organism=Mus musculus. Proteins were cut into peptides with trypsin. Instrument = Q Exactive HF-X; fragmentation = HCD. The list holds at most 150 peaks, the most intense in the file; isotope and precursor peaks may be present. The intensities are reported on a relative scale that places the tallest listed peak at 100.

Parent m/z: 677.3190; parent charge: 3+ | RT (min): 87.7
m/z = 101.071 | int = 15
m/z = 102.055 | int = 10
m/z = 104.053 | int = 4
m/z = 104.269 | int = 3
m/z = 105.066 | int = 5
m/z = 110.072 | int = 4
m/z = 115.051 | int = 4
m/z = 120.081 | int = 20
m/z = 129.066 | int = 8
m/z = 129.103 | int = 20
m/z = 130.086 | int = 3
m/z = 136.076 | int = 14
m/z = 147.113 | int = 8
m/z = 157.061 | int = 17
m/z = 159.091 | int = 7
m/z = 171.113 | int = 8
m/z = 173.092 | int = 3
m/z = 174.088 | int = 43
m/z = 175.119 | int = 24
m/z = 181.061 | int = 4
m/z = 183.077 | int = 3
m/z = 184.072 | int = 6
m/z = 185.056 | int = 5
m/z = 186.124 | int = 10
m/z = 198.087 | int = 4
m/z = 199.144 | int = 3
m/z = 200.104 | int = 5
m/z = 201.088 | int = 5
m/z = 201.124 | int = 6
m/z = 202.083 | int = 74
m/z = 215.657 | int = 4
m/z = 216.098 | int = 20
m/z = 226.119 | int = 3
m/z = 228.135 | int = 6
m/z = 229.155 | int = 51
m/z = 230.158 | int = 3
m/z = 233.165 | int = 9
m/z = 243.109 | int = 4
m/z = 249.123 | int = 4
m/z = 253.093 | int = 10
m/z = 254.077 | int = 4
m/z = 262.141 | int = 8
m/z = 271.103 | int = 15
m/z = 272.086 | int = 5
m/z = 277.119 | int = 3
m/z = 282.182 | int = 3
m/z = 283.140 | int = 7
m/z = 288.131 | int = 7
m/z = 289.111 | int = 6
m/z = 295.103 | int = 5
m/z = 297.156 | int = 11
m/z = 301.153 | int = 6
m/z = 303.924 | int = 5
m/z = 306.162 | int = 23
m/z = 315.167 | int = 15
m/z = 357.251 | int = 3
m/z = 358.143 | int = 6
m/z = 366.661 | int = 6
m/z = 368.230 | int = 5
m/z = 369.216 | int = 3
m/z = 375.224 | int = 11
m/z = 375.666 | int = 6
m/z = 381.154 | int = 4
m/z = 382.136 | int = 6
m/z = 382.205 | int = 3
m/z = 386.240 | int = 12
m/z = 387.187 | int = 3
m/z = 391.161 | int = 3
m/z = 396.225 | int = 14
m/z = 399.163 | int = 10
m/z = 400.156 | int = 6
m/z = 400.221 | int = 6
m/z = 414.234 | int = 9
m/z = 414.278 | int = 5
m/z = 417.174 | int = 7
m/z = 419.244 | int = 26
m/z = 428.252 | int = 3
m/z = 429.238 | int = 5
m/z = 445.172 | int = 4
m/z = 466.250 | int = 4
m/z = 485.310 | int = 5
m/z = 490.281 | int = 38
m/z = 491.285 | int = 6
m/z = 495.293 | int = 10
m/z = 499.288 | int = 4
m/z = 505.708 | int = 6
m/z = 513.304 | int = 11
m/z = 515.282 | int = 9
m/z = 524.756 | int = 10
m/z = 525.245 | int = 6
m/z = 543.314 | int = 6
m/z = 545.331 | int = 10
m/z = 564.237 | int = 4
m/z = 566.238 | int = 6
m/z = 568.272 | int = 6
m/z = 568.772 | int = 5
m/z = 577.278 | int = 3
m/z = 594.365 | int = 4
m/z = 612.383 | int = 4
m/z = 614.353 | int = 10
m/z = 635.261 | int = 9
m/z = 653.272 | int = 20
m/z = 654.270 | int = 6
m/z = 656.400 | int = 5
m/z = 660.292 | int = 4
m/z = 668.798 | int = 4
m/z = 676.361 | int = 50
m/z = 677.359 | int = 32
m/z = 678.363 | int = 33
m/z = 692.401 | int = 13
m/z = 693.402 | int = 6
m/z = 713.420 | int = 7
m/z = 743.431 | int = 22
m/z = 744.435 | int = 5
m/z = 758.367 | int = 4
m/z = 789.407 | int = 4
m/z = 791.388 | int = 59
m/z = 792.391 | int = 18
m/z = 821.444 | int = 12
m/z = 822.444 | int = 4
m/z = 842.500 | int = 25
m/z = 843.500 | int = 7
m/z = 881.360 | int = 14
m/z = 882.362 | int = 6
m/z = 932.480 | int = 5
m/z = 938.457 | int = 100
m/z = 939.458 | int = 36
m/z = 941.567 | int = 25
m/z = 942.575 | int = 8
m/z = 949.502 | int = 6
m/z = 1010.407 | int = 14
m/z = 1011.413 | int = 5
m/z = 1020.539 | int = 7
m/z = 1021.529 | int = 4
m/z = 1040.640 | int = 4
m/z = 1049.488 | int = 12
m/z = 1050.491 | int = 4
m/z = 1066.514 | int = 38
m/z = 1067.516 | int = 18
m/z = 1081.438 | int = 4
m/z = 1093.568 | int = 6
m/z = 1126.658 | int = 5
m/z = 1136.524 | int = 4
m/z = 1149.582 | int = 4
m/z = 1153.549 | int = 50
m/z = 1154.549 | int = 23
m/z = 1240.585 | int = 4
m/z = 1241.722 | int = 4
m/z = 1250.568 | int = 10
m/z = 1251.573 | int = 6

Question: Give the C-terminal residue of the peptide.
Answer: Lysine, symbol K.

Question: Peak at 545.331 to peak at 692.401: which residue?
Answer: Gap 147.070: phenylalanine (F), residue mass 147.068.

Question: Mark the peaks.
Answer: [(147.113, "y1 +K"), (262.141, "y2 +D"), (375.224, "y3 +L"), (545.331, "y5 +GI"), (692.401, "y6 +F"), (821.444, "y7 +E"), (949.502, "y8 +Q"), (1020.539, "y9 +A"), (1149.582, "y10 +E"), (566.238, "b4"), (653.272, "b5 +S"), (375.666, "b6++ +P"), (881.360, "b7 +M"), (1010.407, "b8 +E"), (505.708, "b8++"), (1081.438, "b9 +A"), (129.103, "y1-H2O"), (130.086, "y1-NH3"), (932.480, "y8-NH3"), (466.250, "y8-H2O++"), (635.261, "b5-H2O"), (366.661, "b6-H2O++"), (101.071, "immonium Q"), (102.055, "immonium E"), (104.053, "immonium M"), (120.081, "immonium F"), (136.076, "immonium Y"), (654.270, "b5 M+1"), (693.402, "y6 M+1"), (822.444, "y7 M+1"), (882.362, "b7 M+1"), (1011.413, "b8 M+1")]

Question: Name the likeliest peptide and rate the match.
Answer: DRYMSPMEAQEFGILDK
P(correct): 99%
Competing matches: none in contention
Apparently also in the isolation window: LGGSVVVSLEGKPL/2 at m/z 677.90, with b2 171.113, b3 228.135, y2 229.155, b4 315.167, y3 357.251, b5 414.234, b6 513.304, y5 543.314, y6 656.400, y7 743.431, y8 842.500, y9 941.567, y10 1040.640